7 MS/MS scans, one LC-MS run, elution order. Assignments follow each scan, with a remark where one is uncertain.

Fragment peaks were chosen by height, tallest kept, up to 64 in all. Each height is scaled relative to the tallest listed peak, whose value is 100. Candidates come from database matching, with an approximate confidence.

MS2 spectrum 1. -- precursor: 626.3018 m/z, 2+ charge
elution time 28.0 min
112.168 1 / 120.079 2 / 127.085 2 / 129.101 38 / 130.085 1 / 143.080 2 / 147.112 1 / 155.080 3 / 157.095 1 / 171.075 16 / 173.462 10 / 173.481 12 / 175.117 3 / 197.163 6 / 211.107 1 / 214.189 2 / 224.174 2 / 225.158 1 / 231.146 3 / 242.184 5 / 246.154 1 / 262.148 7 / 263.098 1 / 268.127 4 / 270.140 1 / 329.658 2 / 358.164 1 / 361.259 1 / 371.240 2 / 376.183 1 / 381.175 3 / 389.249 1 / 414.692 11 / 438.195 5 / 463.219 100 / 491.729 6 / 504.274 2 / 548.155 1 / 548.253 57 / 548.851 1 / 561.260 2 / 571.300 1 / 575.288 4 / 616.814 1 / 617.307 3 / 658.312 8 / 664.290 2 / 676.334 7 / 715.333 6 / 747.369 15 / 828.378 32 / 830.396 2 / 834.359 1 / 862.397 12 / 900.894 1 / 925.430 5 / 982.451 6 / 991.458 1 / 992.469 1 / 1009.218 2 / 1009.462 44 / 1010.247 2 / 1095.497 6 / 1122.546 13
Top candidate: GVP[+15.9949]GPP[+15.9949]GPP[+15.9949]GESR
Confidence in the match: 75%
Close rivals: something unlisted, 25%
Labelled peaks:
112.168 1 (?) / 120.079 2 (?) / 127.085 2 (internal GP-28) / 129.101 38 (a2) / 130.085 1 (?) / 143.080 2 (internal P[+15.9949]G-28) / 147.112 1 (?) / 155.080 3 (internal GP) / 157.095 1 (b2) / 171.075 16 (internal P[+15.9949]G) / 173.462 10 (?) / 173.481 12 (?) / 175.117 3 (y1) / 197.163 6 (?) / 211.107 1 (internal PP[+15.9949]) / 214.189 2 (?) / 224.174 2 (?) / 225.158 1 (?) / 231.146 3 (?) / 242.184 5 (?) / 246.154 1 (?) / 262.148 7 (y2) / 263.098 1 (?) / 268.127 4 (internal P[+15.9949]GP) / 270.140 1 (b3) / 329.658 2 (y6^2+) / 358.164 1 (?) / 361.259 1 (?) / 371.240 2 (?) / 376.183 1 (?) / 381.175 3 (internal P[+15.9949]GPP[+15.9949]) / 389.249 1 (?) / 414.692 11 (y8^2+) / 438.195 5 (internal P[+15.9949]GPP[+15.9949]G) / 463.219 100 (y9^2+) / 491.729 6 (y10^2+) / 504.274 2 (?) / 548.155 1 (?) / 548.253 57 (y11^2+) / 548.851 1 (?) / 561.260 2 (y5) / 571.300 1 (?) / 575.288 4 (?) / 616.814 1 (?) / 617.307 3 (?) / 658.312 8 (y6) / 664.290 2 (?) / 676.334 7 (?) / 715.333 6 (y7) / 747.369 15 (?) / 828.378 32 (y8) / 830.396 2 (?) / 834.359 1 (?) / 862.397 12 (?) / 900.894 1 (?) / 925.430 5 (y9) / 982.451 6 (y10) / 991.458 1 (?) / 992.469 1 (?) / 1009.218 2 (?) / 1009.462 44 (?) / 1010.247 2 (?) / 1095.497 6 (y11) / 1122.546 13 (?)

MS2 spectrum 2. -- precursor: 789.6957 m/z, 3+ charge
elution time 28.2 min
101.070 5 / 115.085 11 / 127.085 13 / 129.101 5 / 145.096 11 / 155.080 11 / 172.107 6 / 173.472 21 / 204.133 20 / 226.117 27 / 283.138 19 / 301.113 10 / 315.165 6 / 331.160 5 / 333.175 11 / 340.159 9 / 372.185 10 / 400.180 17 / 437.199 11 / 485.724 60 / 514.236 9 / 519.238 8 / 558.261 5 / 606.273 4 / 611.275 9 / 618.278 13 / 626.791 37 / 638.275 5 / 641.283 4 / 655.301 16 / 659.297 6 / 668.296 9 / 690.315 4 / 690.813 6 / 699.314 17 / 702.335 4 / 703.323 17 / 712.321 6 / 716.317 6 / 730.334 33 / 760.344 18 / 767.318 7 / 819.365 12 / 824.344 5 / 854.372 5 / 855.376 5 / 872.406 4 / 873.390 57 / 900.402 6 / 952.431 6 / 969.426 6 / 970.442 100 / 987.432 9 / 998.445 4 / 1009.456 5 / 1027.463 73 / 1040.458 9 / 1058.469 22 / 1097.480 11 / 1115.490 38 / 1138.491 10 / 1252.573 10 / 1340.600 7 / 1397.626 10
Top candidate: unidentified

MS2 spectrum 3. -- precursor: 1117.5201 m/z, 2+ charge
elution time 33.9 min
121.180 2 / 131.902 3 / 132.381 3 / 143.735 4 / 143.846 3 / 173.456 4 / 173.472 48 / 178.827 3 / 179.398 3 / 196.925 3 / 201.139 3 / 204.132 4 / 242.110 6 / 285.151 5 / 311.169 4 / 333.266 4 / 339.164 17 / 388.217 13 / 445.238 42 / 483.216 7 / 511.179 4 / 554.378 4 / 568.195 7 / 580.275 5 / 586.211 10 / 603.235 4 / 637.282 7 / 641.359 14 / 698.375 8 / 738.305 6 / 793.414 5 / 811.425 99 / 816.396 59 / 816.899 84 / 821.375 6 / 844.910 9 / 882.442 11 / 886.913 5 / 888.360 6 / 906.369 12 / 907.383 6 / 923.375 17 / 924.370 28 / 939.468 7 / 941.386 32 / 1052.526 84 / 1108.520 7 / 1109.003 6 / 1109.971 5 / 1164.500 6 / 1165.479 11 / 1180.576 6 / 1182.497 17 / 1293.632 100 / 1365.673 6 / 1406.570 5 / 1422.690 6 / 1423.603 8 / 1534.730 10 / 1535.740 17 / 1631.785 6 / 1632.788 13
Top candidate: GETGNSGPP[+15.9949]GAP[+15.9949]GAP[+15.9949]GAP[+15.9949]GPVGPSGK
Confidence in the match: 40%
Close rivals: something unlisted, 60%
Labelled peaks:
121.180 2 (?) / 131.902 3 (?) / 132.381 3 (?) / 143.735 4 (?) / 143.846 3 (?) / 173.456 4 (?) / 173.472 48 (?) / 178.827 3 (?) / 179.398 3 (?) / 196.925 3 (?) / 201.139 3 (?) / 204.132 4 (y2) / 242.110 6 (internal SGP) / 285.151 5 (?) / 311.169 4 (internal GPVG) / 333.266 4 (?) / 339.164 17 (internal PP[+15.9949]GA) / 388.217 13 (y4) / 445.238 42 (y5) / 483.216 7 (internal P[+15.9949]GAP[+15.9949]GA) / 511.179 4 (?) / 554.378 4 (?) / 568.195 7 (?) / 580.275 5 (?) / 586.211 10 (b7-17) / 603.235 4 (b7) / 637.282 7 (?) / 641.359 14 (y7) / 698.375 8 (y8) / 738.305 6 (?) / 793.414 5 (y9-18) / 811.425 99 (y9) / 816.396 59 (y19^2+) / 816.899 84 (y19^2+ iso1) / 821.375 6 (?) / 844.910 9 (y20^2+) / 882.442 11 (?) / 886.913 5 (?) / 888.360 6 (?) / 906.369 12 (?) / 907.383 6 (?) / 923.375 17 (b11-18) / 924.370 28 (b11-17) / 939.468 7 (y11) / 941.386 32 (b11) / 1052.526 84 (y12) / 1108.520 7 (precursor-18^2+) / 1109.003 6 (precursor-17^2+) / 1109.971 5 (?) / 1164.500 6 (b14-18) / 1165.479 11 (b14-17) / 1180.576 6 (y14) / 1182.497 17 (b14) / 1293.632 100 (y15) / 1365.673 6 (?) / 1406.570 5 (b17-17) / 1422.690 6 (?) / 1423.603 8 (b17) / 1534.730 10 (y18) / 1535.740 17 (y18 iso1) / 1631.785 6 (y19) / 1632.788 13 (?)

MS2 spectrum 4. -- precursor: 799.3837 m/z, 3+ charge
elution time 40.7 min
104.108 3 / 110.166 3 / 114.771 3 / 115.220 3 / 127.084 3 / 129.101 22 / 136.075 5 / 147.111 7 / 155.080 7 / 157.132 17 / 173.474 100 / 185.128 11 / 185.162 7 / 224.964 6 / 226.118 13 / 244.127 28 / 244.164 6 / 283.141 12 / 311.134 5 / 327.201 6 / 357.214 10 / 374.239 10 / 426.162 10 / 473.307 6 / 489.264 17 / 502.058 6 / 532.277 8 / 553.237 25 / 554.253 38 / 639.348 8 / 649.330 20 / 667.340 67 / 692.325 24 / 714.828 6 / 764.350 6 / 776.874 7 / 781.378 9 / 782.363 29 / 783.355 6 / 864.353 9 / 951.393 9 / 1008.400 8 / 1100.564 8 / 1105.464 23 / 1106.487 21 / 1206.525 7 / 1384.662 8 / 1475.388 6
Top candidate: ALTGEEYKPVTTPGSSGNTGGEDK as its M+1 isotope
Confidence in the match: 90%
Labelled peaks:
104.108 3 (?) / 110.166 3 (?) / 114.771 3 (?) / 115.220 3 (?) / 127.084 3 (?) / 129.101 22 (y1-18) / 136.075 5 (immonium Y) / 147.111 7 (y1) / 155.080 7 (?) / 157.132 17 (a2) / 173.474 100 (?) / 185.128 11 (b2) / 185.162 7 (?) / 224.964 6 (?) / 226.118 13 (?) / 244.127 28 (y2-18) / 244.164 6 (?) / 283.141 12 (?) / 311.134 5 (?) / 327.201 6 (?) / 357.214 10 (?) / 374.239 10 (?) / 426.162 10 (?) / 473.307 6 (?) / 489.264 17 (?) / 502.058 6 (?) / 532.277 8 (?) / 553.237 25 (y12^2+) / 554.253 38 (?) / 639.348 8 (?) / 649.330 20 (?) / 667.340 67 (?) / 692.325 24 (?) / 714.828 6 (?) / 764.350 6 (b7) / 776.874 7 (?) / 781.378 9 (?) / 782.363 29 (?) / 783.355 6 (?) / 864.353 9 (y9) / 951.393 9 (y10) / 1008.400 8 (y11) / 1100.564 8 (?) / 1105.464 23 (y12) / 1106.487 21 (?) / 1206.525 7 (y13) / 1384.662 8 (?) / 1475.388 6 (?)

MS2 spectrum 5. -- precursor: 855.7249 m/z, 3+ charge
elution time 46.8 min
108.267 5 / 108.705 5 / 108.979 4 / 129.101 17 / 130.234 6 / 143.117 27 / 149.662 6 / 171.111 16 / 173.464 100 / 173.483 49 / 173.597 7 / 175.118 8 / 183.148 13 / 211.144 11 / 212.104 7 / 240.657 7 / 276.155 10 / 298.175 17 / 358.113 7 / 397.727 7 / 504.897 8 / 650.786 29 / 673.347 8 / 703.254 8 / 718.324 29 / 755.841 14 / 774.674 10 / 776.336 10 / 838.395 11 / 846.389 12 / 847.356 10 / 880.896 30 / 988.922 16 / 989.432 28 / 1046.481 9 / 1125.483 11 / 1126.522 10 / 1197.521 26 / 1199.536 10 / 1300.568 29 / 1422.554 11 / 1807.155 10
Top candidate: VAGSC[+57.0215]ISEPLKEDTTEEPTEDEK as its M+1 isotope
Confidence in the match: 90%
Labelled peaks:
108.267 5 (?) / 108.705 5 (?) / 108.979 4 (?) / 129.101 17 (y1-18) / 130.234 6 (?) / 143.117 27 (a2) / 149.662 6 (?) / 171.111 16 (b2) / 173.464 100 (?) / 173.483 49 (?) / 173.597 7 (?) / 175.118 8 (?) / 183.148 13 (?) / 211.144 11 (?) / 212.104 7 (?) / 240.657 7 (?) / 276.155 10 (y2) / 298.175 17 (?) / 358.113 7 (?) / 397.727 7 (?) / 504.897 8 (?) / 650.786 29 (?) / 673.347 8 (?) / 703.254 8 (?) / 718.324 29 (y6) / 755.841 14 (?) / 774.674 10 (?) / 776.336 10 (?) / 838.395 11 (?) / 846.389 12 (?) / 847.356 10 (y7) / 880.896 30 (y15^2+) / 988.922 16 (y17^2+) / 989.432 28 (y17^2+ iso1) / 1046.481 9 (?) / 1125.483 11 (y19^2+) / 1126.522 10 (?) / 1197.521 26 (y21^2+) / 1199.536 10 (?) / 1300.568 29 (?) / 1422.554 11 (y12) / 1807.155 10 (?)

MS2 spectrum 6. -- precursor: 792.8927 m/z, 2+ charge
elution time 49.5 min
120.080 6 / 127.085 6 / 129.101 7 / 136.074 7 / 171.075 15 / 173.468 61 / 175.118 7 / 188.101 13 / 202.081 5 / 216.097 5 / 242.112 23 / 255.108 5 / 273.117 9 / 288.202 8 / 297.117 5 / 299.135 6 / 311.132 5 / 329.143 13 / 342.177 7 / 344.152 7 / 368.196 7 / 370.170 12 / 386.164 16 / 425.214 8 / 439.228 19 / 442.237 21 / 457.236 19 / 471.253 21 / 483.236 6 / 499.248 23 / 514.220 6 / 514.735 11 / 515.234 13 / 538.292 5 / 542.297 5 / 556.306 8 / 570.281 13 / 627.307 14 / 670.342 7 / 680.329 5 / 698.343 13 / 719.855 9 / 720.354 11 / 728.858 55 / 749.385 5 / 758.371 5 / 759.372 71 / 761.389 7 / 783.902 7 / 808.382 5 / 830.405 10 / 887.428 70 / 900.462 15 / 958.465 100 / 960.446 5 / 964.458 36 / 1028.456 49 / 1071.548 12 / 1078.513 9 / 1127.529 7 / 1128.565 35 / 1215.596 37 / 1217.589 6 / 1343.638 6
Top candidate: GAP[+15.9949]GASGIAGAP[+15.9949]GFP[+15.9949]GPR
Confidence in the match: 70%
Close rivals: something unlisted, 30%
Labelled peaks:
120.080 6 (immonium F) / 127.085 6 (?) / 129.101 7 (?) / 136.074 7 (?) / 171.075 15 (internal P[+15.9949]G) / 173.468 61 (?) / 175.118 7 (y1) / 188.101 13 (?) / 202.081 5 (?) / 216.097 5 (internal GAS) / 242.112 23 (b3) / 255.108 5 (?) / 273.117 9 (internal GASG) / 288.202 8 (?) / 297.117 5 (?) / 299.135 6 (b4) / 311.132 5 (?) / 329.143 13 (internal P[+15.9949]GAS) / 342.177 7 (a5) / 344.152 7 (?) / 368.196 7 (?) / 370.170 12 (b5) / 386.164 16 (internal P[+15.9949]GASG) / 425.214 8 (y4-17) / 439.228 19 (?) / 442.237 21 (y4) / 457.236 19 (?) / 471.253 21 (?) / 483.236 6 (?) / 499.248 23 (internal P[+15.9949]GASGI) / 514.220 6 (b7) / 514.735 11 (?) / 515.234 13 (?) / 538.292 5 (?) / 542.297 5 (?) / 556.306 8 (?) / 570.281 13 (?) / 627.307 14 (b8) / 670.342 7 (a9) / 680.329 5 (b9-18) / 698.343 13 (b9) / 719.855 9 (y16-18^2+) / 720.354 11 (y16-18^2+ iso1) / 728.858 55 (y16^2+) / 749.385 5 (?) / 758.371 5 (?) / 759.372 71 (y7) / 761.389 7 (?) / 783.902 7 (?) / 808.382 5 (b11-18) / 830.405 10 (y8) / 887.428 70 (y9) / 900.462 15 (?) / 958.465 100 (y10) / 960.446 5 (?) / 964.458 36 (?) / 1028.456 49 (?) / 1071.548 12 (y11) / 1078.513 9 (?) / 1127.529 7 (?) / 1128.565 35 (y12) / 1215.596 37 (y13) / 1217.589 6 (?) / 1343.638 6 (?)

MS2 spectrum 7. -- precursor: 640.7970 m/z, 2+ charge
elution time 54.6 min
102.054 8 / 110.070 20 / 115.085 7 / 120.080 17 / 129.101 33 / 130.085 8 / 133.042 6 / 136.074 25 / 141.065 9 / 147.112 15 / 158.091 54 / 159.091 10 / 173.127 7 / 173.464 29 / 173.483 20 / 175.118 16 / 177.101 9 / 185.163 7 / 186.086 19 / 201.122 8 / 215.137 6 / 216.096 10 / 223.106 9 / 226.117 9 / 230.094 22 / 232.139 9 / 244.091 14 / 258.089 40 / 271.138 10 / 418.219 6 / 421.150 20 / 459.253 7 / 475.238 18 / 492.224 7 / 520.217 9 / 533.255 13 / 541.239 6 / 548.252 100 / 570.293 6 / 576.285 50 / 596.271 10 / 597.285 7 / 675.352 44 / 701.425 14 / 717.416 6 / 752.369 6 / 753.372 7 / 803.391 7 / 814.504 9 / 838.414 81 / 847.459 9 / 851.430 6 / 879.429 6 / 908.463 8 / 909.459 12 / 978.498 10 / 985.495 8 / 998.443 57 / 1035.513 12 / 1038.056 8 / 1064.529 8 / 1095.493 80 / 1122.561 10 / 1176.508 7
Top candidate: NAPC[+57.0215]YVTGWGR
Confidence in the match: 99%
Error: +2.1 ppm; Specificity: one end was not made by the enzyme
Labelled peaks:
102.054 8 (?) / 110.070 20 (?) / 115.085 7 (?) / 120.080 17 (?) / 129.101 33 (?) / 130.085 8 (?) / 133.042 6 (immonium C(cam)) / 136.074 25 (immonium Y) / 141.065 9 (?) / 147.112 15 (?) / 158.091 54 (a2) / 159.091 10 (immonium W) / 173.127 7 (internal VT-28) / 173.464 29 (?) / 173.483 20 (?) / 175.118 16 (y1) / 177.101 9 (?) / 185.163 7 (?) / 186.086 19 (b2) / 201.122 8 (internal VT) / 215.137 6 (?) / 216.096 10 (?) / 223.106 9 (?) / 226.117 9 (?) / 230.094 22 (internal PC[+57.0215]-28) / 232.139 9 (y2) / 244.091 14 (?) / 258.089 40 (internal PC[+57.0215]) / 271.138 10 (?) / 418.219 6 (y3) / 421.150 20 (internal PC[+57.0215]Y) / 459.253 7 (?) / 475.238 18 (y4) / 492.224 7 (?) / 520.217 9 (internal PC[+57.0215]YV) / 533.255 13 (?) / 541.239 6 (?) / 548.252 100 (y9^2+) / 570.293 6 (?) / 576.285 50 (y5) / 596.271 10 (?) / 597.285 7 (?) / 675.352 44 (y6) / 701.425 14 (?) / 717.416 6 (?) / 752.369 6 (?) / 753.372 7 (?) / 803.391 7 (?) / 814.504 9 (?) / 838.414 81 (y7) / 847.459 9 (?) / 851.430 6 (?) / 879.429 6 (?) / 908.463 8 (?) / 909.459 12 (?) / 978.498 10 (?) / 985.495 8 (?) / 998.443 57 (y8) / 1035.513 12 (?) / 1038.056 8 (?) / 1064.529 8 (?) / 1095.493 80 (y9) / 1122.561 10 (?) / 1176.508 7 (?)

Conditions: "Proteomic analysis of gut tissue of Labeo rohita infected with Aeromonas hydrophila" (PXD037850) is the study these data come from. Sample origin: Labeo rohita. Protein digestion was performed with trypsin. The fragmentation method was HCD, and the measurements were made on Orbitrap Fusion.